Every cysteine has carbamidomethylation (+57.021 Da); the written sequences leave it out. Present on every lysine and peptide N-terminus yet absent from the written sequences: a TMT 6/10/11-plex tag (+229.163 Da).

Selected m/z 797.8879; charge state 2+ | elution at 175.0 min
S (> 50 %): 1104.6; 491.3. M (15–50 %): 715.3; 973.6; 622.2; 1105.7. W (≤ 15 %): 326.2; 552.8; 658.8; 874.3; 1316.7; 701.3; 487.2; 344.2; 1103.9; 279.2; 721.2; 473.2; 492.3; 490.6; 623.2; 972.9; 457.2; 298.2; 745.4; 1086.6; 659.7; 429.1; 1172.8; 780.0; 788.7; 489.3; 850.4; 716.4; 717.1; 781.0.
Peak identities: y2 = 279.2; y4-H2O = 473.2; y4 = 491.3; y4 iso1 = 492.3; y5 = 622.2; y5 iso1 = 623.2; y6 = 721.2; b4 = 745.4; b5 = 874.3; b6 = 973.6; b7-H2O = 1086.6; b7 = 1104.6; b7 iso1 = 1105.7; b9 = 1316.7
Ranked matches:
  AEEWEVMPDLF, probability 0.99
Chemical formula: C71[13C]4H108N13[15N]O22S
Theoretical neutral mass: 1593.7588 Da
Precursor mass error: +1.5 ppm
Backbone bonds with an ion: 5 of 10
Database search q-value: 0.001
Organism: Paratrimastix pyriformis
Stretches of unproven order: A1-W4, P8-D9, L10-F11

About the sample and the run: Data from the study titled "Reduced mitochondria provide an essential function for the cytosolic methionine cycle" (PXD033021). The sample was obtained from Paratrimastix pyriformis. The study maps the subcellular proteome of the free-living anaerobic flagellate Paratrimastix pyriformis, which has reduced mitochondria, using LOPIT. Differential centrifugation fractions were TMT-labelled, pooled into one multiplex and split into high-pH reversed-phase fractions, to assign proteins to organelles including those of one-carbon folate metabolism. Conditions of this sample: material: cells; tmt channels: differential centrifugation subcellular fractions (LOPIT). The digest was prepared with trypsin. The instrument was Orbitrap Fusion, and the fragmentation method was CID. The fragment scans are low resolution (about ±0.5 m/z).